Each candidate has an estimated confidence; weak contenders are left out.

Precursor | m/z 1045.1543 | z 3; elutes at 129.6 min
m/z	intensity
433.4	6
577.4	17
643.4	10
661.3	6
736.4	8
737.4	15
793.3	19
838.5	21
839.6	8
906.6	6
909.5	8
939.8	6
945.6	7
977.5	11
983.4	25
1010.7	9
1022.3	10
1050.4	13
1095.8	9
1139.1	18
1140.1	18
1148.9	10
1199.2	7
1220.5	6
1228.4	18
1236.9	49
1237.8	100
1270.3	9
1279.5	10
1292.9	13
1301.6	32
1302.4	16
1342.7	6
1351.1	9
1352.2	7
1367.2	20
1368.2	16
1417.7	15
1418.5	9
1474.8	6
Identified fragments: y2 = 433.4; y4 = 577.4; y5 = 737.4; y6 = 838.5; y7 = 909.5; y8 = 1010.7; y16²⁺ = 1022.3; y17²⁺ = 1095.8; y18²⁺ = 1139.1; y20²⁺ = 1236.9; y21²⁺ = 1301.6; y22²⁺ = 1367.2; y23²⁺ = 1417.7; y23³⁺ = 945.6; y24³⁺ = 983.4; b6 = 661.3; b11 = 1220.5; b20²⁺ = 1148.9; b21²⁺ = 1199.2; b22²⁺ = 1279.5; b24²⁺ = 1351.1; y21-H2O²⁺ = 1292.9; b6-H2O = 643.4; b22-H2O²⁺ = 1270.3
Match: SVLTMEPVSFENEHSYLC[Carbamidomethyl]TATC[Carbamidomethyl]GSGK[TMT6plex]
Assignment confidence: almost certain
Modifications: carbamidomethylation on C18, carbamidomethylation on C22 and a TMT 6/10/11-plex tag on K26
Precursor error: +0.2 ppm
Bonds covered: 15 of 25
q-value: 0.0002
Observed mass: 3132.441 Da
Residues the ladder does not order: S1-V2, P7-V8, N12-C18, G23-S24, G25-K26

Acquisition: Organism of origin: Mus musculus. Experimental condition: strain: C2C12; material: myoblast cells; treatment: APEX-galectin-1 proximity labeling; extract: streptavidin enrichment of biotinylated proteins. Proteins were digested with trypsin. Which instrument and fragmentation? Orbitrap Fusion and CID. MS2 resolution: low (0.5 m/z tolerance).